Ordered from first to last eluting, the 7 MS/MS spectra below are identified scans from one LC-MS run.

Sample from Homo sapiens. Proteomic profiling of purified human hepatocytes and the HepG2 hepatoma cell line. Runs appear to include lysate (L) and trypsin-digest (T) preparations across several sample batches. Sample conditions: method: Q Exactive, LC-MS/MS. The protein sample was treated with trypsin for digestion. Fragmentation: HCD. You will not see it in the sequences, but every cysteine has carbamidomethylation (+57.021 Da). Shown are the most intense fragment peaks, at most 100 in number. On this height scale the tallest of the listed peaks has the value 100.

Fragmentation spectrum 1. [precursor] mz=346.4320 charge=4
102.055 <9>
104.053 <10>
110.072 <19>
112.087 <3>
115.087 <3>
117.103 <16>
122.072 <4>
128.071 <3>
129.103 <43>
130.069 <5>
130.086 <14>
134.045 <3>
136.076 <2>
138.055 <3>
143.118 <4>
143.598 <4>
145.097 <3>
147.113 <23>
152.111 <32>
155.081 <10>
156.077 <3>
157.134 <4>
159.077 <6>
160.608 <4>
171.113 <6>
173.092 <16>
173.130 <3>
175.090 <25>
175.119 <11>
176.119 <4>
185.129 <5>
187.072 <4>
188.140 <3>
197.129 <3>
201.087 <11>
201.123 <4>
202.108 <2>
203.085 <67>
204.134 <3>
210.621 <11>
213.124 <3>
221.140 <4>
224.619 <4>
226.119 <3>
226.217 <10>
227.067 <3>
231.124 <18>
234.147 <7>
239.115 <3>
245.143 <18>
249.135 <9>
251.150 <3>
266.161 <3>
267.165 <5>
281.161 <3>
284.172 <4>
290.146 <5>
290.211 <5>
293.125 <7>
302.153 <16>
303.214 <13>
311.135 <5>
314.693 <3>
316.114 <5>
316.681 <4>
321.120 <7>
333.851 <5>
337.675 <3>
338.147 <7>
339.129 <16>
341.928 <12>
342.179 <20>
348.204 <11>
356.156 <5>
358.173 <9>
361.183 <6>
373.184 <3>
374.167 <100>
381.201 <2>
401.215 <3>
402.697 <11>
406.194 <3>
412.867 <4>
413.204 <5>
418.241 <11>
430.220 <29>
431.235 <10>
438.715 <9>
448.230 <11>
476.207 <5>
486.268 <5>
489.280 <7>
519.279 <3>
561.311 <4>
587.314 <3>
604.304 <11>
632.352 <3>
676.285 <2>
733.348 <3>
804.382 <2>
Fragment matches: 147.113 (y1); 303.214 (y2); 152.111 (y2^2); 418.241 (y3); 489.280 (y4); 245.143 (y4^2); 604.304 (y5); 202.108 (y5^3); 733.348 (y6); 804.382 (y7); 402.697 (y7^2); 201.087 (b2); 412.867 (b11^3); 129.103 (y1-H2O); 130.086 (y1-NH3); 143.598 (y2-NH3^2); 401.215 (y3-NH3); 358.173 (y6-H2O^2); 448.230 (b4-H2O); 224.619 (b4-H2O^2); 561.311 (b5-H2O); 281.161 (b5-H2O^2); 632.352 (b6-H2O); 316.681 (b6-H2O^2); 381.201 (b7-H2O^2); 438.715 (b8-H2O^2); 102.055 (a1); 173.092 (a2); 341.928 (p-H2O^4); 316.114 (int(AED)); 110.072 (imm H); 112.087 (imm R-NH3); 342.179 (p-H2O^4 isotope); 413.204 (b11^3 isotope)
Sequences that fit:
* EAKHIAEDADRK: 99%

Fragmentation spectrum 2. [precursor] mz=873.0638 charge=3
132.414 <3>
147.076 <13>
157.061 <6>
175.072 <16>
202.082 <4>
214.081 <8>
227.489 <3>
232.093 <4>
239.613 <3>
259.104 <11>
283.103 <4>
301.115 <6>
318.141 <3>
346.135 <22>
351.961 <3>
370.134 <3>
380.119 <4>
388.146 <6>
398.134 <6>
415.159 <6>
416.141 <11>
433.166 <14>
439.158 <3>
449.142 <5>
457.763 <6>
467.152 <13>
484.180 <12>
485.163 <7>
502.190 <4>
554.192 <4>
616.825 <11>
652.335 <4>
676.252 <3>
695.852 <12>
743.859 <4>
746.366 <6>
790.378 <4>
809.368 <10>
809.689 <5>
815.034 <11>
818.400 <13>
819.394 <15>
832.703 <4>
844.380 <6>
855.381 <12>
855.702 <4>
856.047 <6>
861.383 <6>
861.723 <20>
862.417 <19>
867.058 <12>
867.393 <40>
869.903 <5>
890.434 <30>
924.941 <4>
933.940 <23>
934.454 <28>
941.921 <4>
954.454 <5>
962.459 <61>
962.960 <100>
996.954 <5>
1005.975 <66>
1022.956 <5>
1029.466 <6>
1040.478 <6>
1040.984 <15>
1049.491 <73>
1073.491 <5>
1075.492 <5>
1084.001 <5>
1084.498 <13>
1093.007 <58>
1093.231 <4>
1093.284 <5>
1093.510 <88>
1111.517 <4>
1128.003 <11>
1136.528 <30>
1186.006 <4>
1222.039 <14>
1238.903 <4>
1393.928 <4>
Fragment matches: 457.763 (y8^2); 616.825 (y12^2); 652.335 (y13^2); 695.852 (y14^2); 746.366 (y15^2); 818.400 (y17^2); 890.434 (y19^2); 933.940 (y20^2); 962.459 (y21^2); 1005.975 (y22^2); 1049.491 (y23^2); 1093.007 (y24^2); 1136.528 (y25^2); 1222.039 (y27^2); 815.034 (y27^3); 175.072 (b2); 232.093 (b3); 346.135 (b4); 433.166 (b5); 924.941 (y20-H2O^2); 996.954 (y22-H2O^2); 1040.478 (y23-H2O^2); 1040.984 (y23-NH3^2); 1084.001 (y24-H2O^2); 1084.498 (y24-NH3^2); 1128.003 (y25-NH3^2); 157.061 (b2-H2O); 214.081 (b3-H2O); 415.159 (b5-H2O); 416.141 (b5-NH3); 502.190 (b6-H2O); 676.252 (b8-H2O); 147.076 (a2); 318.141 (a4); 867.058 (p-H2O^3); 867.393 (p-NH3^3); 202.082 (int(NS)); 259.104 (int(SGN)); 962.960 (y21^2 isotope); 1093.510 (y24^2 isotope)
Sequences that fit:
* SSGNSSSSGSGSGSTSAGSSSPGARRETK: 99%

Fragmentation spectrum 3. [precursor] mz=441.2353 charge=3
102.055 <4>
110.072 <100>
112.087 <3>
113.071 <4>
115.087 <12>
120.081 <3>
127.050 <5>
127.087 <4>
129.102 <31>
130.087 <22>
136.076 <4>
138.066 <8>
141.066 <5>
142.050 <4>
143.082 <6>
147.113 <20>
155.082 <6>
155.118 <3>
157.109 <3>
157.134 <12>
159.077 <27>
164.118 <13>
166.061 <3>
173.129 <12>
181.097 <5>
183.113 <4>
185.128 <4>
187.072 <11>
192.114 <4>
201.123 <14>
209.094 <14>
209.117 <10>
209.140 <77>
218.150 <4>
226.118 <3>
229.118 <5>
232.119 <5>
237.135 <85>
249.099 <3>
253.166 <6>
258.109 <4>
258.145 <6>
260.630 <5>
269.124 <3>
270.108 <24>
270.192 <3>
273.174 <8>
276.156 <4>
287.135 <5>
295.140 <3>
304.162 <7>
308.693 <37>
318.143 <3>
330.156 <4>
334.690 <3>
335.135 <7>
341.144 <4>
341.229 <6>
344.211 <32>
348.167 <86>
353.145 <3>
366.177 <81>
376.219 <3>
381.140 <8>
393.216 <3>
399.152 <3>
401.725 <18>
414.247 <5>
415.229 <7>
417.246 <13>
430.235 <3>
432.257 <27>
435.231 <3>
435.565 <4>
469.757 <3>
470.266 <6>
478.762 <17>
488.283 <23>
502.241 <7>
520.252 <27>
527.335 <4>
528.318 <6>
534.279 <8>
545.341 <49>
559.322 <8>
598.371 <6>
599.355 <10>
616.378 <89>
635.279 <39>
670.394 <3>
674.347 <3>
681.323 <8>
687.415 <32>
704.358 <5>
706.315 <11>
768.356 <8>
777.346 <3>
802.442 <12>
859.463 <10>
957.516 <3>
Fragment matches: 147.113 (y1); 276.156 (y2); 432.257 (y3); 545.341 (y4); 273.174 (y4^2); 616.378 (y5); 308.693 (y5^2); 687.415 (y6); 344.211 (y6^2); 802.442 (y7); 401.725 (y7^2); 859.463 (y8); 430.235 (y8^2); 478.762 (y9^2); 237.135 (b2); 366.177 (b3); 232.119 (b4^2); 520.252 (b5); 260.630 (b5^2); 635.279 (b6); 318.143 (b6^2); 706.315 (b7); 777.346 (b8); 129.102 (y1-H2O); 130.087 (y1-NH3); 258.145 (y2-H2O); 414.247 (y3-H2O); 415.229 (y3-NH3); 527.335 (y4-H2O); 528.318 (y4-NH3); 598.371 (y5-H2O); 599.355 (y5-NH3); 670.394 (y6-NH3); 393.216 (y7-NH3^2); 469.757 (y9-H2O^2); 534.279 (y10-H2O^2); 348.167 (b3-H2O); 502.241 (b5-H2O); 209.140 (a2); 435.231 (p-H2O^3); 115.087 (int(AA-CO)); 127.087 (int(PG-CO)); 143.082 (int(AA)); 155.082 (int(PG)); 157.134 (int(AI-CO)); 159.077 (int(N[Deamidated]A-CO)); 185.128 (int(AI)); 187.072 (int(N[Deamidated]A)); 201.123 (int(VE-CO)); 229.118 (int(VE)); 258.109 (int(N[Deamidated]AA)); 270.108 (int(PGN[Deamidated])); 270.192 (int(IR)); 341.144 (int(PGN[Deamidated]A)); 341.229 (int(AIR)); 399.152 (int(EPGN[Deamidated])); 102.055 (imm E); 110.072 (imm H); 112.087 (imm R-NH3); 435.565 (p-H2O^3 isotope)
Sequences that fit:
* HVEPGN[Deamidated]AAIREK: 99%

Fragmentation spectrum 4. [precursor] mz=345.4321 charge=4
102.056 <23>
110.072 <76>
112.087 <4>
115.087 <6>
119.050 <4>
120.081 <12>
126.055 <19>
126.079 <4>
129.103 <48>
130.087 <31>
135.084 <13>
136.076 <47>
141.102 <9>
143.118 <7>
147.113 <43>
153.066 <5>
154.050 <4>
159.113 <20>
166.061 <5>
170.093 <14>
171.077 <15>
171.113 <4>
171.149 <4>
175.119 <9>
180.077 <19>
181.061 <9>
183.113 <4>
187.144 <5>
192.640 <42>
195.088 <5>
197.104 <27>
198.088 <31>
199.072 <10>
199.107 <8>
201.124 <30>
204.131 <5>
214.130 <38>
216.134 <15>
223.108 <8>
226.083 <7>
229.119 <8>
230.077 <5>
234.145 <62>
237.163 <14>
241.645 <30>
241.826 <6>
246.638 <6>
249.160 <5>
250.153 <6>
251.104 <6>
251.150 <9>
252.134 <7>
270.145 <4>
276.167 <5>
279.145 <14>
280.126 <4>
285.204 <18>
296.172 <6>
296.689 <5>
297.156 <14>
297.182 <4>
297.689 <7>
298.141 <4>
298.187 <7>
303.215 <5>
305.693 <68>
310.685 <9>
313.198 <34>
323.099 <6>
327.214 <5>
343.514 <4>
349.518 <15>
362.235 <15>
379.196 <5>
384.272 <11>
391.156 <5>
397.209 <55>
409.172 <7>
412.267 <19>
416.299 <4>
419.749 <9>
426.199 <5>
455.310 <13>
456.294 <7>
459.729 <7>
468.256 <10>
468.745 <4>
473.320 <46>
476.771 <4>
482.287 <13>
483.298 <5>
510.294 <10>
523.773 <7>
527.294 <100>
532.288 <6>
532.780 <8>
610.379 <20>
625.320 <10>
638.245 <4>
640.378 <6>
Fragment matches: 147.113 (y1); 303.215 (y2); 416.299 (y3); 473.320 (y4); 237.163 (y4^2); 610.379 (y5); 305.693 (y5^2); 204.131 (y5^3); 362.235 (y6^2); 241.826 (y6^3); 419.749 (y7^2); 476.771 (y8^2); 199.072 (b2); 298.141 (b3); 129.103 (y1-H2O); 130.087 (y1-NH3); 285.204 (y2-H2O); 455.310 (y4-H2O); 456.294 (y4-NH3); 297.182 (y5-NH3^2); 468.256 (y8-NH3^2); 532.288 (y9-H2O^2); 532.780 (y9-NH3^2); 181.061 (b2-H2O); 280.126 (b3-H2O); 409.172 (b4-H2O); 638.245 (b6-H2O); 171.077 (a2); 270.145 (a3); 327.214 (int(GLR)); 102.056 (imm E); 110.072 (imm H); 112.087 (imm R-NH3)
Sequences that fit:
* [Gln->pyro-Glu]-QSVENDIHGLRK: 99%

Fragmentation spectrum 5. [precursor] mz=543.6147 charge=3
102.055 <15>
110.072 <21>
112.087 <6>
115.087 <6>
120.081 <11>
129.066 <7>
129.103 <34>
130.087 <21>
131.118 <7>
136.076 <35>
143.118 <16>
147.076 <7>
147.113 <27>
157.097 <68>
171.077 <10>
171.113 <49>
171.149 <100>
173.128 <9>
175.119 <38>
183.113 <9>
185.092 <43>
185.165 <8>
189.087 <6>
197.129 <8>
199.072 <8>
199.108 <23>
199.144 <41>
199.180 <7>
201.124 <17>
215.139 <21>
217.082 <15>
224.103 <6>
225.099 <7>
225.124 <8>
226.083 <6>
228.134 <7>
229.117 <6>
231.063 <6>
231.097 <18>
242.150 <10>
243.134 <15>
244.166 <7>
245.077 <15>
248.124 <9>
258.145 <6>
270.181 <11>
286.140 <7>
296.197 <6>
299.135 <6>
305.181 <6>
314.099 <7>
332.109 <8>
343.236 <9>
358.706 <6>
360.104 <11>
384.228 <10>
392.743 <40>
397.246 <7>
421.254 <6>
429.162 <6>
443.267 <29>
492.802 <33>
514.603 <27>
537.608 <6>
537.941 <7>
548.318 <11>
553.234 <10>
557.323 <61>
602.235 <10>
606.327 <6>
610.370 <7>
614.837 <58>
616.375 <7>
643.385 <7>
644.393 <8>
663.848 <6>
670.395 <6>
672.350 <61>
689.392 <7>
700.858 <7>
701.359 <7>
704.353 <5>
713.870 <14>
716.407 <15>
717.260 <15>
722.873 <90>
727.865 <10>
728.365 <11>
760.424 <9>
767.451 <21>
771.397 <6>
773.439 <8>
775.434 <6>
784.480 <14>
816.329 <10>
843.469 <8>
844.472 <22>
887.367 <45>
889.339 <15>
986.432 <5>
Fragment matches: 175.119 (y1); 784.480 (y7); 392.743 (y7^2); 443.267 (y8^2); 492.802 (y9^2); 557.323 (y10^2); 614.837 (y11^2); 672.350 (y12^2); 722.873 (y13^2); 771.397 (y14^2); 514.603 (y14^3); 185.092 (b2); 286.140 (b3); 727.865 (b14^2); 670.395 (y6-NH3); 767.451 (y7-NH3); 384.228 (y7-NH3^2); 548.318 (y10-H2O^2); 606.327 (y11-NH3^2); 713.870 (y13-H2O^2); 157.097 (a2); 258.145 (a3); 537.608 (p-H2O^3); 537.941 (p-NH3^3); 270.181 (int(AVV)); 314.099 (int(TDD-H2O)); 332.109 (int(TDD)); 360.104 (int(DDE)); 429.162 (int(PTDD)); 610.370 (int(PSAVVR)); 102.055 (imm E); 112.087 (imm R-NH3); 728.365 (b14^2 isotope)
Sequences that fit:
* SPTDDEVTPSAVVRR: 99%

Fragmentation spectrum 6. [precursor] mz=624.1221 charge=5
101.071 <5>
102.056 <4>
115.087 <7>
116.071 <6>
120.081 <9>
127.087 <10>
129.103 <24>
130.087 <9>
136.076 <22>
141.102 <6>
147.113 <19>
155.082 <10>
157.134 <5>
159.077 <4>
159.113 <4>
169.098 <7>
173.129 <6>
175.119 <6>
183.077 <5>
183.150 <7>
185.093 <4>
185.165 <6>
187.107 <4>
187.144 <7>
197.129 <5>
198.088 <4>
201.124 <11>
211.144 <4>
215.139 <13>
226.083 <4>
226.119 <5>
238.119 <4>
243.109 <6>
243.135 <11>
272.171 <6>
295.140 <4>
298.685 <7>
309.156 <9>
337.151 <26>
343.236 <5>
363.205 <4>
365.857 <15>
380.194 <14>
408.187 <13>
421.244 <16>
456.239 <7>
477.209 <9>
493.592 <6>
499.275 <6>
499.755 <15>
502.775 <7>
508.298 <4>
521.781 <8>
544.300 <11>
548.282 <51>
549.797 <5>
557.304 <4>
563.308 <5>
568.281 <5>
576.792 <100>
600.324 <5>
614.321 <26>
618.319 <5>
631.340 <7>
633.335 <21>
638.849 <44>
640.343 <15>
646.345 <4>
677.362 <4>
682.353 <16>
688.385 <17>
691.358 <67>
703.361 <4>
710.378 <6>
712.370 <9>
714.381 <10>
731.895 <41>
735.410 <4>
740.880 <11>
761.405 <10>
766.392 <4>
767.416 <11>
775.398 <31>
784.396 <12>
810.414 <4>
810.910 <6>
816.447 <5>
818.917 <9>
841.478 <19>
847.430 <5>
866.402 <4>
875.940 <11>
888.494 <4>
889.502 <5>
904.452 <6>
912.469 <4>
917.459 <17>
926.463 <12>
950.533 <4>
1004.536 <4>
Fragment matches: 175.119 (y1); 272.171 (y2); 298.685 (y5^2); 363.205 (y6^2); 456.239 (y8^2); 499.755 (y9^2); 548.282 (y10^2); 365.857 (y10^3); 576.792 (y11^2); 633.335 (y12^2); 712.370 (y14^2); 740.880 (y15^2); 784.396 (y16^2); 499.275 (b8^2); 549.797 (b9^2); 614.321 (b10^2); 691.358 (b12^2); 493.592 (b13^3); 775.398 (b14^2); 818.917 (b15^2); 847.430 (b16^2); 875.940 (b17^2); 926.463 (b18^2); 508.298 (y4-NH3); 568.281 (y11-NH3^2); 703.361 (y14-H2O^2); 810.910 (y17-H2O^2); 682.353 (b12-H2O^2); 766.392 (b14-H2O^2); 810.414 (b15-NH3^2); 917.459 (b18-H2O^2); 127.087 (int(PG-CO)); 141.102 (int(PA-CO)); 155.082 (int(PG)); 159.077 (int(AS)); 169.098 (int(PA)); 185.093 (int(PS)); 187.144 (int(TL-CO)); 197.129 (int(TL-H2O)); 215.139 (int(TL)); 226.119 (int(GPA)); 243.135 (int(EL)); 102.056 (imm E)
Sequences that fit:
* DRVELLRDTEPGPASGGTLGPSGEEAPRPR: 99%

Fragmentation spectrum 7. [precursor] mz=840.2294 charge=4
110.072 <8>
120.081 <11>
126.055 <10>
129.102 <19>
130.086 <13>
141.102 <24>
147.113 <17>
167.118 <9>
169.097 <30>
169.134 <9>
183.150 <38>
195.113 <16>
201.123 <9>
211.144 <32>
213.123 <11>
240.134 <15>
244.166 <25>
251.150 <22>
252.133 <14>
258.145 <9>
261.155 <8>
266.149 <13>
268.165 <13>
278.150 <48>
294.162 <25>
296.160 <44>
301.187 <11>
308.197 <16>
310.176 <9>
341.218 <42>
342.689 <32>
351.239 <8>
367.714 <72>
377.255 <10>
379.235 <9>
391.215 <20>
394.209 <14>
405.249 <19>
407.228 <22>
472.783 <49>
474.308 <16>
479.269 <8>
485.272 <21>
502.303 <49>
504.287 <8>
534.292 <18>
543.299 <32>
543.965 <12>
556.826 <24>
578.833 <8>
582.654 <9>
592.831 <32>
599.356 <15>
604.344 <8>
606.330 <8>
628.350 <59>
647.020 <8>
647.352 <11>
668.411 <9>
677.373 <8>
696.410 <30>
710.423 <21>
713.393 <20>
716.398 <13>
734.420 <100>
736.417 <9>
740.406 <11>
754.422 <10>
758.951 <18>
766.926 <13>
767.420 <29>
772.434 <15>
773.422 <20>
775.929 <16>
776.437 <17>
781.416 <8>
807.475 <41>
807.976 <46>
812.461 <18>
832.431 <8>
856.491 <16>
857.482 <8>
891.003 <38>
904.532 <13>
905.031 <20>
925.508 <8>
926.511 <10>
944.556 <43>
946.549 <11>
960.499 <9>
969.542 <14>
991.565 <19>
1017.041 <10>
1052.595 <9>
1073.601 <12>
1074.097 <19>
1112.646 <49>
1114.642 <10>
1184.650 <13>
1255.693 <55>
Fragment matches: 147.113 (y1); 244.166 (y2); 341.218 (y3); 734.420 (y7); 367.714 (y7^2); 944.556 (y9); 472.783 (y9^2); 1112.646 (y11); 556.826 (y11^2); 710.423 (y14^2); 758.951 (y15^2); 807.475 (y16^2); 904.532 (y18^2); 251.150 (b2); 606.330 (b5); 479.269 (b8^2); 543.299 (b9^2); 1184.650 (b10); 592.831 (b10^2); 1255.693 (b11); 628.350 (b11^2); 775.929 (b14^2); 647.020 (b18^3); 129.102 (y1-H2O); 130.086 (y1-NH3); 534.292 (b9-H2O^2); 716.398 (b13-H2O^2); 766.926 (b14-H2O^2); 767.420 (b14-NH3^2); 141.102 (int(AP-CO)); 167.118 (int(PP-CO)); 169.097 (int(AP)); 183.150 (int(PI-CO)); 195.113 (int(PP)); 211.144 (int(PI)); 266.149 (int(APP)); 268.165 (int(VAP)); 278.150 (int(PPT-H2O)); 296.160 (int(PPT)); 308.197 (int(PPI)); 379.235 (int(PIPA)); 394.209 (int(PPQA)); 405.249 (int(PPPI)); 502.303 (int(PPPPI)); 599.356 (int(PPPPPI)); 604.344 (int(PLPPQA)); 110.072 (imm H); 647.352 (b18^3 isotope); 776.437 (b14^2 isotope); 807.976 (y16^2 isotope); 905.031 (y18^2 isotope)
Sequences that fit:
* IHQVQHITQVAPPTPPPPPPIPAPLPPQAPPK: 99%